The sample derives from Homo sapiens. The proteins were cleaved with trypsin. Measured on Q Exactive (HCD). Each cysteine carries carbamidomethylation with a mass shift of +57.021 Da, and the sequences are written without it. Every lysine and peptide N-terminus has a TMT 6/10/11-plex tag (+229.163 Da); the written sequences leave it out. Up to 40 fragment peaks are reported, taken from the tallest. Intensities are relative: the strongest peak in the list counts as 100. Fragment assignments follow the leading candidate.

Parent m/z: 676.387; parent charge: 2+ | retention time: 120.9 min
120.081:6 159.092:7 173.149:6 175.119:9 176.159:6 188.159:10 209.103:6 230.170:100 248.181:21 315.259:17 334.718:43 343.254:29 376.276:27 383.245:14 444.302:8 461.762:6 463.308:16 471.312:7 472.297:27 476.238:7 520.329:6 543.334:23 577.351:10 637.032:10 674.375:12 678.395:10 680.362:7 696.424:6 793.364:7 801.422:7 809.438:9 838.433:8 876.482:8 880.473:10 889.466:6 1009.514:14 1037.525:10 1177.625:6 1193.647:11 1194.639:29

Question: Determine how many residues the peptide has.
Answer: Length: 8 residues.

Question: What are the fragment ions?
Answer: 230.170 is intact tag, 343.254 is b1, 472.297 is b2, 376.276 is y1, 543.334 is b3, 315.259 is a1, 463.308 is y2, 1009.514 is y7, 674.375 is b4, 880.473 is y6, 577.351 is y3, 678.395 is y4, 809.438 is y5, 444.302 is a2, 889.466 is b6

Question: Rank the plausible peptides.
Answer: LEAMTNSK
ID confidence: very high, 99%